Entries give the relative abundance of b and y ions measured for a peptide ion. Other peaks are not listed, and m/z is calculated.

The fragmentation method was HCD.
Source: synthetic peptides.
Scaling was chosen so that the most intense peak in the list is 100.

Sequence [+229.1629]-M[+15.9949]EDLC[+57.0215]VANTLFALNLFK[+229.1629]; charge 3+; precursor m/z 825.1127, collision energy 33
* 376.276 -> 57 = y1
* 523.344 -> 100 = y2
* 621.275 -> 6 = b3
* 636.428 -> 39 = y3
* 734.359 -> 13 = b4
* 750.471 -> 71 = y4
* 863.555 -> 40 = y5
* 894.390 -> 28 = b5
* 934.592 -> 29 = y6
* 993.458 -> 33 = b6
* 1081.661 -> 37 = y7
* 1178.538 -> 10 = b8
* 1279.586 -> 6 = b9
* 1392.670 -> 7 = b10

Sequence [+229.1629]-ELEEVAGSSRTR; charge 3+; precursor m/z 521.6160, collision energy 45
* 175.119 -> 29 = y1
* 216.638 -> 1 = y3²⁺
* 260.154 -> 3 = y4²⁺
* 276.167 -> 12 = y2
* 303.670 -> 3 = y5²⁺
* 332.180 -> 5 = y6²⁺
* 359.213 -> 57 = b1
* 367.699 -> 9 = y7²⁺
* 417.233 -> 12 = y8²⁺
* 472.297 -> 59 = b2
* 481.754 -> 6 = y9²⁺
* 519.300 -> 2 = y4
* 546.276 -> 4 = y10²⁺
* 601.339 -> 100 = b3
* 602.818 -> 7 = y11²⁺
* 606.332 -> 3 = y5
* 644.341 -> 2 = b10²⁺
* 663.353 -> 11 = y6
* 694.865 -> 2 = b11²⁺
* 730.382 -> 82 = b4
* 734.390 -> 12 = y7
* 829.450 -> 8 = b5
* 833.459 -> 3 = y8
* 900.488 -> 2 = b6
* 957.509 -> 1 = b7
* 962.501 -> 2 = y9
* 1091.544 -> 2 = y10
* 1204.628 -> 1 = y11

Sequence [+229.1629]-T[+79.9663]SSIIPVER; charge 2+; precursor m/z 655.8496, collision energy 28
* 175.119 -> 78 = y1
* 304.162 -> 8 = y2
* 411.184 -> 71 = b1
* 498.216 -> 8 = b2
* 500.283 -> 100 = y4
* 585.248 -> 9 = b3
* 613.367 -> 47 = y5
* 698.332 -> 25 = b4
* 726.451 -> 18 = y6
* 811.416 -> 91 = b5
* 813.483 -> 24 = y7
* 900.515 -> 87 = y8
* 1007.538 -> 10 = b7
* 1136.580 -> 21 = b8